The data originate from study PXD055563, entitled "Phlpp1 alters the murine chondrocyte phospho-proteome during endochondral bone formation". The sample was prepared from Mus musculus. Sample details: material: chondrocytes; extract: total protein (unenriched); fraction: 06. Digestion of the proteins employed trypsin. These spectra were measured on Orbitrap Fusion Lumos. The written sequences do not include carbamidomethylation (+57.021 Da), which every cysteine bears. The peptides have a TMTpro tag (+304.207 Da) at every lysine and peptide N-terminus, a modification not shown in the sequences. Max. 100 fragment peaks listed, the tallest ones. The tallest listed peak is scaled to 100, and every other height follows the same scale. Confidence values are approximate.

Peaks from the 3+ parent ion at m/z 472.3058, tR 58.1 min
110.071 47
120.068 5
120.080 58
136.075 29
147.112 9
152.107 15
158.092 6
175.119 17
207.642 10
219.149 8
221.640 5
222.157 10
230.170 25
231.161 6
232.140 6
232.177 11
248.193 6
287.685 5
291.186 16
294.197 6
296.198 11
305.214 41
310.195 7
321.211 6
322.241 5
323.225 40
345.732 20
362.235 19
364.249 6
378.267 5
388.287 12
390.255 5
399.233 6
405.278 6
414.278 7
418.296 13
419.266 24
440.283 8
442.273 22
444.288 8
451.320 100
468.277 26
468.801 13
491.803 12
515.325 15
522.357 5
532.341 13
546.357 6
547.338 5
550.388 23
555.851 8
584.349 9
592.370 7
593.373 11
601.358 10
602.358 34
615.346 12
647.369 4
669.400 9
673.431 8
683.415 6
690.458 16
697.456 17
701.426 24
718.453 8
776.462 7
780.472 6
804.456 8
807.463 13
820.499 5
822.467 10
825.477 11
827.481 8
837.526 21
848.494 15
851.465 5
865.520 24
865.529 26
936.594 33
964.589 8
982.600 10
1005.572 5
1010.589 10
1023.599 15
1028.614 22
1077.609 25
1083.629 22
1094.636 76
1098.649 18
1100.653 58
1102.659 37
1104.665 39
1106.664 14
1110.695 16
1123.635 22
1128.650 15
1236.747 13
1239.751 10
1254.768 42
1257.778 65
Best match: RASVFVK
Conf.: very high
Next best: none
Elemental formula: C53[13C]14H113N13[15N]4O15 | Calculated monoisotopic mass: 1413.8953 Da | Mass error: +0.2 ppm | Share of listed intensity explained: 27% | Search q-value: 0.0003 | Protein's organism: Mus musculus | Measured neutral mass: 1413.896 Da | Residues whose order the peaks leave open: A2-S3
Matched peaks: 451.320 (y1); 550.388 (y2); 697.456 (y3); 231.161 (b1^2+); 310.195 (b3^2+); 718.453 (b4); 865.520 (b5); 964.589 (b6); 390.255 (y4-17^2+); 515.325 (b2-17); 602.358 (b3-17); 701.426 (b4-17); 848.494 (b5-17); 690.458 (a4); 837.526 (a5); 936.594 (a6); 120.080 (imm. F); 305.214 (tag ion)